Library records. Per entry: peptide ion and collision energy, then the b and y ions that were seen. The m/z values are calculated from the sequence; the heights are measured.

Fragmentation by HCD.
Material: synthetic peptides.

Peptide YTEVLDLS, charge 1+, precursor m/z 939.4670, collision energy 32
- 219.134,92 [y2]
- 265.118,379 [b2]
- 334.161,11 [y3]
- 394.161,999 [b3]
- 493.229,494 [b4]
- 606.313,92 [b5]
- 721.340,172 [b6]

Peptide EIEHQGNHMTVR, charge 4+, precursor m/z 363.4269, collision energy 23
- 175.119,156 [y1]
- 253.641,62 [y4++]
- 274.187,125 [y2]
- 322.171,219 [y5++]
- 360.510,843 [y9+++]
- 375.235,780 [y3]
- 379.192,62 [y6++]
- 403.524,999 [y10+++]
- 407.703,437 [y7++]
- 441.219,219 [y11+++]
- 471.732,250 [y8++]
- 506.276,562 [y4]
- 540.262,94 [y9++]

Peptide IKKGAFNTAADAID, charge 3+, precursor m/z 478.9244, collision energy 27
- 134.045,529 [y1]
- 242.186,40 [b2]
- 247.129,70 [y2]
- 466.272,50 [b9++]
- 501.790,70 [b10++]
- 559.304,490 [b11++]
- 594.822,999 [b12++]
- 651.364,110 [b13++]
- 931.536,10 [b9]
- 1188.637,40 [b12]

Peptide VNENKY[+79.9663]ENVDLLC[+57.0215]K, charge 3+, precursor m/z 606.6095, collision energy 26
- 147.113,110 [y1]
- 214.119,270 [b2]
- 307.143,220 [y2]
- 343.161,60 [b3]
- 374.207,60 [y6++]
- 420.228,220 [y3]
- 431.229,20 [y7++]
- 457.204,20 [b4]
- 479.189,70 [b7++]
- 533.312,310 [y4]
- 536.211,300 [b8++]
- 585.745,90 [b9++]
- 643.258,110 [b10++]
- 648.339,999 [y5]
- 681.312,100 [y10++]
- 738.334,290 [y11++]
- 747.407,190 [y6]
- 802.855,360 [y12++]
- 828.329,20 [b6]
- 859.876,659 [y13++]
- 861.450,140 [y7]
- 957.371,90 [b7]
- 990.492,20 [y8]
- 1071.414,170 [b8]
- 1233.522,20 [y9]

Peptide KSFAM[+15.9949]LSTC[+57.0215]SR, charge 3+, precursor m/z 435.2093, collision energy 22
- 175.119,60 [y1]
- 211.594,20 [y3++]
- 216.134,20 [b2]
- 262.118,80 [y4++]
- 262.151,70 [y2]
- 291.141,599 [b5++]
- 305.634,90 [y5++]
- 347.683,70 [b6++]
- 362.176,30 [y6++]
- 363.203,20 [b3]
- 391.199,250 [b7++]
- 422.182,360 [y3]
- 434.240,480 [b4]
- 471.213,10 [y8++]
- 523.229,999 [y4]
- 565.254,10 [b10++]
- 581.275,899 [b5]
- 610.261,739 [y5]
- 694.359,260 [b6]
- 723.345,280 [y6]
- 781.391,30 [b7]

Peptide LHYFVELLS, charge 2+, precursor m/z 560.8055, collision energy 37
- 106.050,140 [y1]
- 110.071,110 [Imm-H]
- 219.134,190 [y2]
- 251.150,539 [b2]
- 414.214,639 [b3]
- 561.282,350 [b4]
- 660.350,380 [b5]
- 789.393,999 [b6]
- 902.477,250 [b7]

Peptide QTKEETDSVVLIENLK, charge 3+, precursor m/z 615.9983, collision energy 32
- 147.113,90 [y1]
- 230.114,20 [b2]
- 260.197,70 [y2]
- 365.229,20 [y6++]
- 374.240,180 [y3]
- 414.763,10 [y7++]
- 416.688,30 [b7++]
- 460.204,110 [b8++]
- 503.282,320 [y4]
- 509.738,30 [b9++]
- 559.272,30 [b10++]
- 615.851,90 [y11++]
- 616.366,999 [y5]
- 717.341,20 [b6]
- 729.451,819 [y6]
- 828.519,519 [y7]
- 832.368,50 [b7]
- 859.465,10 [y15++]
- 919.400,150 [b8]
- 927.587,30 [y8]
- 1014.619,20 [y9]
- 1018.469,140 [b9]
- 1117.537,50 [b10]

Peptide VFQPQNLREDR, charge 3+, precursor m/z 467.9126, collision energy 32
- 175.119,160 [y1]
- 247.144,70 [b2]
- 290.146,100 [y2]
- 375.203,10 [b3]
- 401.712,40 [y6++]
- 419.188,20 [y3]
- 465.741,50 [y7++]
- 514.268,999 [y8++]
- 578.297,340 [y9++]
- 651.831,310 [y10++]

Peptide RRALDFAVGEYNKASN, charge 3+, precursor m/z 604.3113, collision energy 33
- 133.061,150 [y1]
- 220.093,140 [y2]
- 249.169,20 [b4++]
- 291.130,30 [y3]
- 306.682,999 [b5++]
- 380.217,60 [b6++]
- 415.735,200 [b7++]
- 419.225,60 [y4]
- 465.269,180 [b8++]
- 493.780,110 [b9++]
- 533.268,40 [y5]
- 558.301,649 [b10++]
- 612.358,90 [b5]
- 639.833,300 [b11++]
- 696.331,40 [y6]
- 696.855,509 [b12++]
- 760.902,300 [b13++]
- 796.421,60 [b14++]
- 830.463,20 [b7]
- 839.937,10 [b15++]
- 882.395,50 [y8]
- 981.464,20 [y9]
- 1199.569,20 [y11]